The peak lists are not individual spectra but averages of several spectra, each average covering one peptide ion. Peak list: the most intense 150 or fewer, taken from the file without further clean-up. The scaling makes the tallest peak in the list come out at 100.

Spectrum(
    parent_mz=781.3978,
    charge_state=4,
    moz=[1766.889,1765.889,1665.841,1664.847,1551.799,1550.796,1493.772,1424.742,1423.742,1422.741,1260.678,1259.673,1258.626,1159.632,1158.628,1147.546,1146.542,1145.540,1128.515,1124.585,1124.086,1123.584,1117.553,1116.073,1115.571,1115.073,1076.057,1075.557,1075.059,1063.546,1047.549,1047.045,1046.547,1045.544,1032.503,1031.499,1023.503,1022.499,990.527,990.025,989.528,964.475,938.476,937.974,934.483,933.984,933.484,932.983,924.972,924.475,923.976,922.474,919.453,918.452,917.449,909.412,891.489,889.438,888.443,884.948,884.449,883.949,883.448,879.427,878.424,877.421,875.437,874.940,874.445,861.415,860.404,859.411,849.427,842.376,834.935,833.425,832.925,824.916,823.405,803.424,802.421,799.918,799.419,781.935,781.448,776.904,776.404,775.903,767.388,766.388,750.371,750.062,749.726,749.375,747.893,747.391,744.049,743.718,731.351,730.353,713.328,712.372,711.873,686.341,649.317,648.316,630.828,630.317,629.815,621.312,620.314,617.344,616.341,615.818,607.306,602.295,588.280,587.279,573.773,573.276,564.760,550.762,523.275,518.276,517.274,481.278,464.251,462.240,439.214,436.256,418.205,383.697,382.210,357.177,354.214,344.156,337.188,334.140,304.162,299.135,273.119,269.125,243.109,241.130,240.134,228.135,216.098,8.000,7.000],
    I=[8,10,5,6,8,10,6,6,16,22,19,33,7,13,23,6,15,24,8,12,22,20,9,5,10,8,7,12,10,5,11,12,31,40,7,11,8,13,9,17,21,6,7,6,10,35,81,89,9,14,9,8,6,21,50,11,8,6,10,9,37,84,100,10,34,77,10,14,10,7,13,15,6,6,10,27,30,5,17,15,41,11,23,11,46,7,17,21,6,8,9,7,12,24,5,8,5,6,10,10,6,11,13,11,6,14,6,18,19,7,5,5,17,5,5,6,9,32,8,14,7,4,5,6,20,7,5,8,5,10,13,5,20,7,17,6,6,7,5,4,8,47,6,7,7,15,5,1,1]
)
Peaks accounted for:
216.098 → internal TN
228.135 → internal NI
243.109 → internal NGA
269.125 → internal PGN
273.119 → internal TNG
304.162 → y2
334.140 → b3
344.156 → internal TNGA
382.210 → internal PGNI
418.205 → y3
439.214 → b7++
462.240 → b4
481.278 → internal PGNIV
517.274 → y4
518.276 → y4 isotope
523.275 → y8++
564.760 → b10-NH3++
573.276 → b10++
573.773 → b10++ isotope
616.341 → y5
617.344 → y5 isotope
620.314 → a5
629.815 → b11++
630.317 → b11++ isotope
630.828 → b11++ 2nd isotope
648.316 → b5
649.317 → b5 isotope
711.873 → y11++
712.372 → y11++ isotope
731.351 → b6-H2O
747.391 → y12++
747.893 → y12++ isotope
775.903 → y13++
776.404 → y13++ isotope
776.904 → y13++ 2nd isotope
802.421 → y6
803.424 → y6 isotope
832.925 → y14++
833.425 → y14++ isotope
849.427 → a7
859.411 → b7-H2O
860.404 → b7-H2O isotope
861.415 → b7-H2O 2nd isotope
874.445 → y15-H2O++
874.940 → y15-NH3++
875.437 → y15-NH3++ isotope
877.421 → b7
878.424 → b7 isotope
879.427 → b7 2nd isotope
883.448 → y15++
883.949 → y15++ isotope
884.449 → y15++ 2nd isotope
884.948 → y15++ 3rd isotope
917.449 → y7
918.452 → y7 isotope
919.453 → y7 2nd isotope
924.475 → y16-NH3++
924.972 → y16-NH3++ isotope
932.983 → y16++
933.484 → y16++ isotope
933.984 → y16++ 2nd isotope
934.483 → y16++ 3rd isotope
989.528 → y17++
990.025 → y17++ isotope
990.527 → y17++ 2nd isotope
1031.499 → b9
1032.503 → b9 isotope
1045.544 → y8
1046.547 → y8 isotope
1047.549 → y8 2nd isotope
1075.059 → y19++
1075.557 → y19++ isotope
1076.057 → y19++ 2nd isotope
1115.073 → y20-NH3++
1115.571 → y20-NH3++ isotope
1116.073 → y20-NH3++ 2nd isotope
1117.553 → a10
1123.584 → y20++
1124.086 → y20++ isotope
1124.585 → y20++ 2nd isotope
1128.515 → b10-NH3
1145.540 → b10
1146.542 → b10 isotope
1147.546 → b10 2nd isotope
1158.628 → y9
1159.632 → y9 isotope
1258.626 → b11
1259.673 → y10
1260.678 → y10 isotope
1422.741 → y11
1423.742 → y11 isotope
1424.742 → y11 2nd isotope
1493.772 → y12
1550.796 → y13
1551.799 → y13 isotope
1664.847 → y14
1665.841 → y14 isotope
1765.889 → y15
1766.889 → y15 isotope
Possible sequences:
  FGEKWTQPGNIVTNGAYTLKDWVVNER (0.99)
Modified residues: none
Elemental formula: C142H212N38O42
Protein's organism: Escherichia coli
Residues the ladder does not order: F1-E3, T6-Q7, E26-R27

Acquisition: Biological source: Escherichia coli. Ions fragmented via HCD.